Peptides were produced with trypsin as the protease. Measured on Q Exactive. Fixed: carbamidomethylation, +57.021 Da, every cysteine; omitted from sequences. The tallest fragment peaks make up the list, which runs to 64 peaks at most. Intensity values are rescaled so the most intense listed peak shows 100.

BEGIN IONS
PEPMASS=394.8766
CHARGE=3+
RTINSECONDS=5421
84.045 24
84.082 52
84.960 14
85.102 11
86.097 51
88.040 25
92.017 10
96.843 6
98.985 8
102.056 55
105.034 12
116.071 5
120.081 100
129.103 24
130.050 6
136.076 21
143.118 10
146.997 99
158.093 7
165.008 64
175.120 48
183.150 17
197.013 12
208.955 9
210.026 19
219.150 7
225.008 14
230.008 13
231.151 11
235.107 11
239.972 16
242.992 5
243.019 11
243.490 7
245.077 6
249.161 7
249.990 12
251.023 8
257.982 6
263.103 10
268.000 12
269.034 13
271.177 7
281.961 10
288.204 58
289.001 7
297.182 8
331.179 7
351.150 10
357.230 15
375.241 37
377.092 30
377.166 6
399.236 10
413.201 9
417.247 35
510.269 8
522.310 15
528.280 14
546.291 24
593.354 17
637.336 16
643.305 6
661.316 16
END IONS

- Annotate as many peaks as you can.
  84.045 is imm E-H2O, 84.082 is imm K-NH3, 86.097 is imm L/I, 88.040 is imm D, 102.056 is imm E, 120.081 is imm F, 158.093 is y(1)-NH3, 175.120 is y(1), 271.177 is y(2)-NH3, 288.204 is y(2), 357.230 is b(3)-H2O, 375.241 is b(3), 399.236 is y(3)-H2O, 417.247 is y(3), 522.310 is b(4), 528.280 is y(4)-H2O, 546.291 is y(4), 637.336 is b(5), 643.305 is y(5)-H2O, 661.316 is y(5)

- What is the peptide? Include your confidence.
  1) KFVFDEELR | near certain, 99%

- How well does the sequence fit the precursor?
  -0.1 ppm, based on a calculated m/z of 394.8766.